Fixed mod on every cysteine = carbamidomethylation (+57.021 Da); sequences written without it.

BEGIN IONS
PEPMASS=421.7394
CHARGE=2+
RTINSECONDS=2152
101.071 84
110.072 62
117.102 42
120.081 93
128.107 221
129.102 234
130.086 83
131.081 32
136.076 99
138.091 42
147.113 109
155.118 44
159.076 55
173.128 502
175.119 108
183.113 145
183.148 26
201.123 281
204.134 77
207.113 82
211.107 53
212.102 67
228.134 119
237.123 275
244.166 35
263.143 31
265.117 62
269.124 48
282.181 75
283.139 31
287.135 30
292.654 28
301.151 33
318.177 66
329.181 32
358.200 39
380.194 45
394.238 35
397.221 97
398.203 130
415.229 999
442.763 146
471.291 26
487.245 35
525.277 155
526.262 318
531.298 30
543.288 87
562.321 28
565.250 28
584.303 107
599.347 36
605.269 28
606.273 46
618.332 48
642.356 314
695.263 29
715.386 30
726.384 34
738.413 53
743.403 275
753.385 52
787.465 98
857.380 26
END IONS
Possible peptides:
#1 VTVQPNGK (confident)
Mods: none; Calculated mass: 841.4658 Da; Explained intensity: 62%; Bond coverage: 7 of 7; Protein match: ATP-dependent RNA helicase SUPV3L1, mitochondrial (SUPV3L1, Q8IYB8); Position in protein: 260-267; Organism: Homo sapiens; Order taken from the database: none
Annotation:
ion	m/z
Imm-Q	101.071
y1-18	129.102
y1-17	130.086
y1	147.113
a2	173.128
b2-18	183.113
b2	201.123
y2	204.134
internal-PN	212.102
internal-VQ	228.134
internal-PNG	269.124
b3-18	282.181
y3-17	301.151
y3	318.177
internal-TVQ	329.181
y4-18	397.221
y4-17	398.203
y4	415.229
y5-17	526.262
y5	543.288
y6	642.356
y7-17	726.384
y7	743.403

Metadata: The sample comes from Homo sapiens. The proteins underwent trypsin digestion. The fragments were produced by HCD.